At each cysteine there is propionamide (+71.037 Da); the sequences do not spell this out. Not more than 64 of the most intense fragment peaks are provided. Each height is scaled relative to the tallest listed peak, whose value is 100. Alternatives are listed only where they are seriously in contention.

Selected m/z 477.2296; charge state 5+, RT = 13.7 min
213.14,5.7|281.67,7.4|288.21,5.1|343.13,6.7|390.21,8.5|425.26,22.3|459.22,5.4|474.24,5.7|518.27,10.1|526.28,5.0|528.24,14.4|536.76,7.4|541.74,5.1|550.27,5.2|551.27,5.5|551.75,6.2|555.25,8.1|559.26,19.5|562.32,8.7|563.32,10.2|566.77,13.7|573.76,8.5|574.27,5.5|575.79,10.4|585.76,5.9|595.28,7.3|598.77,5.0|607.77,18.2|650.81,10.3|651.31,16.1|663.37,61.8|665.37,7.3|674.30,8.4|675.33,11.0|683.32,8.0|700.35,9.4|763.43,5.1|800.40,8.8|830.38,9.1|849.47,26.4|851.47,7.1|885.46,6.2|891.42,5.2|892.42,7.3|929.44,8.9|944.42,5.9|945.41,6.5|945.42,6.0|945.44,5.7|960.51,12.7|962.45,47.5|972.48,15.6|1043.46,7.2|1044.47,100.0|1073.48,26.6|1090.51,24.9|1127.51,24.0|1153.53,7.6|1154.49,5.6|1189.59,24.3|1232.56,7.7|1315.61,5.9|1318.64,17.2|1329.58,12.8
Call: ERREEQTDTSDGESVTHHIR, 0.99
PTMs: none; Elemental formula: C94H152N34O39; Theoretical neutral mass: 2381.0956 Da; Precursor mass error: +6.7 ppm; Intensity explained: 46%; Bonds covered: 10 of 19; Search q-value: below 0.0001; Precursor neutral mass: 2381.112 Da; Stretches of unproven order: E1-E5, Q6-T7, T9-S10, G12-E13, S14-V15, I19-R20
Peak assignments: 213.14 is y3++ | 281.67 is y4++ | 288.21 is y2 | 425.26 is y3 | 518.27 is y9++ | 562.32 is y4 | 566.77 is y10-H2O++ | 575.79 is y10++ | 607.77 is b10-H2O++ | 663.37 is y5 | 674.30 is b11++ | 683.32 is b5-NH3 | 700.35 is b5 | 849.47 is y7 | 929.44 is b7 | 960.51 is y8-H2O | 1044.47 is b8 | 1127.51 is b9-H2O | 1232.56 is b10 | 1329.58 is b11-H2O

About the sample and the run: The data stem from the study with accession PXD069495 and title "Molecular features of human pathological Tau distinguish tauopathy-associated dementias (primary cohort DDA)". Taxon: Homo sapiens. Sample conditions: material: cerebral cortex; clinical group: chronic traumatic encephalopathy; extract: sarkosyl-insoluble fraction. The protease used was trypsin. The spectra were recorded on timsTOF Pro.